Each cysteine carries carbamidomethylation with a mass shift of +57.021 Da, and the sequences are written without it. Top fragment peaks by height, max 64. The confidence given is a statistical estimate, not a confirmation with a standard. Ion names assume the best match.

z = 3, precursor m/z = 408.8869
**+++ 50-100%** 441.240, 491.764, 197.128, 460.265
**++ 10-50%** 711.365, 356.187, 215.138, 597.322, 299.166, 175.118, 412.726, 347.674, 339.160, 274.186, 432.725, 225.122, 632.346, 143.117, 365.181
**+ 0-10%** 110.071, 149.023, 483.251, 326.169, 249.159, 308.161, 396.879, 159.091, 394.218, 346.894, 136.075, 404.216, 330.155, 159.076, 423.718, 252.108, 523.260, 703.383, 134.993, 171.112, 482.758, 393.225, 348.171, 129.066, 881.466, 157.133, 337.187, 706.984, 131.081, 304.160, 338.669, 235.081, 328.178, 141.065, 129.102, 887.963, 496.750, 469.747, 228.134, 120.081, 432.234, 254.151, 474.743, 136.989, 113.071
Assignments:
ion	m/z
imm(H)	110.07
int TG-CO	131.08
int TG-H2O	141.07
int GL-CO	143.12
int TG	159.08
imm(W)	159.09
int GL	171.11
y(1)	175.12
a(2)	215.14
b(2)-H2O	225.12
int LN	228.13
int NH	252.11
y(2)	274.19
y(4)++	299.17
b(3)-H2O	326.17
y(8)+++	328.18
y(5)-NH3++	347.67
y(5)++	356.19
y(6)-NH3++	404.22
y(6)++	412.73
y(7)-NH3++	432.73
y(7)++	441.24
y(3)	460.27
y(8)-H2O++	482.76
y(8)-NH3++	483.25
y(8)++	491.76
y(4)	597.32
y(5)	711.37
y(7)	881.47
Possible peptides: {"ELTGLNHWVR": "99%"}
Mods: none | Calculated monoisotopic mass: 1223.6411 Da | Matched intensity: 72% | Bonds covered: 8 of 9 | Taxon: Homo sapiens

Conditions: Material from Homo sapiens was analysed. The peptides result from digestion with trypsin. Ion dissociation was performed by HCD.